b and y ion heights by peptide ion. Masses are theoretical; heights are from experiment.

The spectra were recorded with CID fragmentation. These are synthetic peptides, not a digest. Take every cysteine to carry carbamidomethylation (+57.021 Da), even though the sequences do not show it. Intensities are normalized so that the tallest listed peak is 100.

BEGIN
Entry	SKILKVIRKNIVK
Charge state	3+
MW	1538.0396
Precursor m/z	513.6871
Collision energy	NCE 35
[180.136, 4] (y3^2);
[216.134, 13] (b2);
[246.181, 2] (y2);
[329.218, 9] (b3);
[379.256, 1] (y6^2);
[435.798, 4] (y7^2);
[442.302, 7] (b4);
[469.829, 12] (b8^2);
[473.308, 4] (y4);
[485.332, 16] (y8^2);
[533.877, 2] (b9^2);
[549.380, 8] (y9^2);
[570.397, 2] (b5);
[590.898, 3] (b10^2);
[601.403, 2] (y5);
[605.922, 35] (y10^2);
[647.440, 10] (b11^2);
[662.464, 100] (y11^2);
[669.466, 2] (b6);
[696.974, 89] (b12^2);
[726.511, 3] (y12^2);
[757.504, 1] (y6);
[782.550, 1] (b7);
[870.588, 1] (y7);
[969.657, 1] (y8)
END

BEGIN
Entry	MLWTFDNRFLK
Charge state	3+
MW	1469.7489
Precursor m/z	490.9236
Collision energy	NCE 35
[245.132, 7] (b2);
[339.208, 7] (y5^2);
[431.211, 1] (b3);
[470.256, 2] (y7^2);
[520.780, 8] (y8^2);
[613.819, 100] (y9^2);
[670.362, 23] (y10^2);
[794.354, 1] (b6)
END

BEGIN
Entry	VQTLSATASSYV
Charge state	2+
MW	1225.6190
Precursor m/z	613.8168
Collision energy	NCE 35
[228.134, 10] (b2);
[281.150, 24] (y2);
[329.182, 12] (b3);
[368.182, 34] (y3);
[442.266, 24] (b4);
[455.214, 73] (y4);
[526.251, 80] (y5);
[529.298, 22] (b5);
[600.335, 85] (b6);
[627.298, 100] (y6);
[698.336, 34] (y7);
[701.383, 46] (b7);
[772.420, 80] (b8);
[785.368, 54] (y8);
[859.452, 61] (b9);
[898.452, 12] (y9);
[946.484, 24] (b10);
[999.499, 7] (y10);
[1109.547, 22] (b11)
END

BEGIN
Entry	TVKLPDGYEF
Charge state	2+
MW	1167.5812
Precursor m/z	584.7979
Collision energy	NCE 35
[166.086, 2] (y1);
[201.123, 14] (b2);
[270.181, 1] (b5^2);
[295.129, 8] (y2);
[329.218, 11] (b3);
[356.205, 2] (b7^2);
[437.737, 11] (b8^2);
[442.302, 20] (b4);
[458.192, 2] (y3);
[484.740, 6] (y8^2);
[502.258, 57] (b9^2);
[515.214, 6] (y4);
[534.274, 11] (y9^2);
[539.355, 12] (b5);
[630.241, 2] (y5);
[654.382, 9] (b6);
[711.404, 8] (b7);
[727.293, 32] (y6);
[840.377, 49] (y7);
[874.467, 31] (b8);
[968.472, 100] (y8);
[1003.509, 34] (b9)
END

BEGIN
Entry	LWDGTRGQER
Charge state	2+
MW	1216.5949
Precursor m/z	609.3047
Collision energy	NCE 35
[175.119, 2] (y1);
[300.171, 3] (b2);
[393.698, 6] (b7^2);
[402.210, 100] (y7^2);
[415.198, 2] (b3);
[459.723, 5] (y8^2);
[472.219, 1] (b4);
[489.242, 9] (y4);
[552.763, 3] (y9^2);
[729.368, 4] (b6);
[786.389, 6] (b7);
[914.448, 2] (b8);
[1043.490, 12] (b9)
END

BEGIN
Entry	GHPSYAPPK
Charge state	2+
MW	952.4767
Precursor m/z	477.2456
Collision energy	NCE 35
[195.088, 40] (b2);
[244.166, 1] (y2);
[341.218, 6] (y3);
[380.205, 3] (y7^2);
[404.193, 2] (b8^2);
[613.273, 6] (b6);
[662.351, 1] (y6);
[759.404, 100] (y7)
END

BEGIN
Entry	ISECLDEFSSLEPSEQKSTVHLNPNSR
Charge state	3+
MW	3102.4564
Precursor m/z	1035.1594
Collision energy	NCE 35
[419.220, 3] (y7^2);
[473.247, 8] (y4);
[490.197, 4] (b4);
[519.278, 1] (y9^2);
[562.794, 2] (y10^2);
[587.290, 11] (y5);
[603.281, 2] (b5);
[626.841, 2] (y11^2);
[690.871, 5] (y12^2);
[700.374, 12] (y6);
[718.308, 6] (b6);
[755.392, 4] (y13^2);
[798.908, 4] (y14^2);
[837.433, 21] (y7);
[847.350, 100] (b7);
[911.956, 22] (y16^2);
[936.501, 6] (y8);
[968.498, 31] (y17^2);
[990.449, 4] (b17^2);
[994.419, 11] (b8);
[1012.014, 32] (y18^2);
[1037.549, 1] (y9);
[1055.530, 37] (y19^2);
[1081.451, 3] (b9);
[1124.581, 8] (y10);
[1129.064, 44] (y20^2);
[1168.483, 2] (b10);
[1193.585, 32] (y21^2);
[1202.552, 5] (b21^2);
[1251.099, 50] (y22^2);
[1252.676, 26] (y11);
[1259.094, 5] (b22^2);
[1281.567, 2] (b11);
[1307.641, 22] (y23^2);
[1316.116, 6] (b23^2);
[1364.642, 3] (b24^2);
[1380.734, 3] (y12);
[1387.656, 9] (y24^2);
[1410.609, 7] (b12);
[1421.664, 2] (b25^2);
[1452.177, 2] (y25^2);
[1465.180, 2] (b26^2);
[1495.693, 4] (y26^2);
[1693.862, 2] (y15);
[1723.737, 1] (b15)
END

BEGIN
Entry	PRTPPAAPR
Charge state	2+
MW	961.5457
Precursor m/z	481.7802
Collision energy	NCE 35
[175.119, 11] (y1);
[226.634, 2] (b4^2);
[254.161, 53] (b2);
[256.153, 7] (y5^2);
[272.172, 14] (y2);
[275.161, 1] (b5^2);
[304.679, 11] (y6^2);
[310.679, 3] (b6^2);
[343.209, 4] (y3);
[346.198, 9] (b7^2);
[355.209, 23] (b3);
[394.724, 4] (b8^2);
[414.246, 4] (y4);
[433.254, 21] (y8^2);
[452.262, 19] (b4);
[511.299, 14] (y5);
[549.314, 2] (b5);
[608.352, 90] (y6);
[620.352, 13] (b6);
[691.389, 81] (b7);
[709.399, 100] (y7);
[788.441, 9] (b8)
END

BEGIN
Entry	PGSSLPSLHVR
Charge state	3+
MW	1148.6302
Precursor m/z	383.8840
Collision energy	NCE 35
[155.081, 10] (b2);
[175.119, 9] (y1);
[206.127, 13] (y3^2);
[242.114, 5] (b3);
[262.669, 9] (y4^2);
[274.187, 15] (y2);
[306.185, 6] (y5^2);
[329.146, 6] (b4);
[354.711, 100] (y6^2);
[411.246, 50] (y3);
[438.732, 6] (b9^2);
[442.230, 16] (b5);
[454.769, 7] (y8^2);
[488.267, 2] (b10^2);
[498.285, 19] (y9^2);
[524.330, 14] (y4);
[526.796, 38] (y10^2);
[539.282, 1] (b6);
[611.362, 15] (y5);
[626.314, 7] (b7);
[708.415, 26] (y6);
[739.398, 1] (b8)
END

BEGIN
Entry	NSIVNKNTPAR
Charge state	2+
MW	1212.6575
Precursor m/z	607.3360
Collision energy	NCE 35
[175.119, 3] (y1);
[202.082, 8] (b2);
[279.653, 5] (y5^2);
[315.166, 50] (b3);
[343.209, 27] (y3);
[400.722, 8] (y7^2);
[414.235, 10] (b4);
[444.257, 23] (y4);
[450.257, 15] (y8^2);
[506.799, 52] (y9^2);
[528.278, 3] (b5);
[550.315, 29] (y10^2);
[558.299, 63] (y5);
[656.373, 3] (b6);
[686.394, 32] (y6);
[770.416, 6] (b7);
[800.437, 98] (y7);
[871.463, 10] (b8);
[899.506, 100] (y8);
[1012.590, 10] (y9);
[1039.553, 3] (b10)
END

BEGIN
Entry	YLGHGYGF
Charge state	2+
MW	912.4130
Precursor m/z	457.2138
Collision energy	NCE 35
[166.086, 31] (y1);
[223.108, 22] (y2);
[277.155, 23] (b2);
[346.164, 2] (b6^2);
[374.674, 42] (b7^2);
[375.682, 1] (y7^2);
[386.171, 3] (y3);
[443.193, 6] (y4);
[471.235, 4] (b4);
[528.257, 4] (b5);
[580.251, 2] (y5);
[637.273, 100] (y6);
[691.320, 31] (b6);
[748.341, 36] (b7);
[750.357, 12] (y7)
END

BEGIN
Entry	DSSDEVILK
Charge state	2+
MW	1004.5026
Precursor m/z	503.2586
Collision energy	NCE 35
[147.113, 7] (y1);
[203.066, 30] (b2);
[260.197, 28] (y2);
[290.098, 2] (b3);
[373.281, 23] (y3);
[402.229, 13] (y7^2);
[405.125, 7] (b4);
[445.745, 10] (y8^2);
[472.349, 20] (y4);
[534.168, 5] (b5);
[601.392, 18] (y5);
[633.236, 12] (b6);
[716.419, 35] (y6);
[746.320, 25] (b7);
[803.451, 100] (y7);
[859.404, 20] (b8)
END